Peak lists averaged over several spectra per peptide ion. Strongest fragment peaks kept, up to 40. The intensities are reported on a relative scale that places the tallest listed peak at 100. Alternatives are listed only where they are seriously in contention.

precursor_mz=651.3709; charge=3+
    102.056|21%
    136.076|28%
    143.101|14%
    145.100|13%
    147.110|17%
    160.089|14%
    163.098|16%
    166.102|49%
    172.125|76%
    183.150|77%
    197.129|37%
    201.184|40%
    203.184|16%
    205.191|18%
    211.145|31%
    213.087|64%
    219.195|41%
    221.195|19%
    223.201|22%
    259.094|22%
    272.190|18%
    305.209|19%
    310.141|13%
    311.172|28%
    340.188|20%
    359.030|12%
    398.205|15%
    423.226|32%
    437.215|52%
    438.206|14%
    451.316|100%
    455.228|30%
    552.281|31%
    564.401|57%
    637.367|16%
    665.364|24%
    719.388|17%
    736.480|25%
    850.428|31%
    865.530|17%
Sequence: (+304.21)-DADIMIVGGIPDK(+304.21)
Probability: 0.90
Chemical formula: C72[13C]14H146N20[15N]2O26S; Theoretical neutral mass: 1951.0910 Da; Share of listed intensity explained: 14%; Bonds covered: 3 of 12
Annotated peaks: cleaved tag at 305.209; y1 at 451.316; b4 at 719.388; b5 at 850.428

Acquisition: The sample comes from Escherichia coli. Fragmentation was carried out by HCD.